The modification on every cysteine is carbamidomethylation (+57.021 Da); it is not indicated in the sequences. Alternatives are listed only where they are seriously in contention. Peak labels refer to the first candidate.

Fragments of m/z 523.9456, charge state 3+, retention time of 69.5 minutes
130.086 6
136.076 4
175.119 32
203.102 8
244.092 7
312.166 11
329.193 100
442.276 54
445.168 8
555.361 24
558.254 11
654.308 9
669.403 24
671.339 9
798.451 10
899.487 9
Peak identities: y1 175.119; int(QD) 244.092; y3-NH3 312.166; y3 329.193; y4 442.276; b4 445.168; y5 555.361; b5 558.254; b6-NH3 654.308; y6 669.403; b6 671.339; y7 798.451; y8 899.487
Proposed peptide: SNQDLITENLLPGR
Certainty: 0.99
Mods: none; Chemical formula: C66H112N20O24; Precursor error: -0.5 ppm; Intensity explained: 94%; Taxon: Mus musculus; Precursor neutral mass: 1568.815 Da

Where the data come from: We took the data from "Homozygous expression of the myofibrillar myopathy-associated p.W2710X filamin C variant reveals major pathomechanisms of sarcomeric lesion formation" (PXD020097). Origin (species): Mus musculus. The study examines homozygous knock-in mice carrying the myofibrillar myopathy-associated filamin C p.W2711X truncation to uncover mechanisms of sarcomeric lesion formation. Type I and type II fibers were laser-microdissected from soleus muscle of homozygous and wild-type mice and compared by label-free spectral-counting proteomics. Experimental condition: material: soleus muscle fiber sarcoplasm, laser-microdissected; extract: tryptic digest. Protein cleavage by trypsin. Spectra from Q Exactive.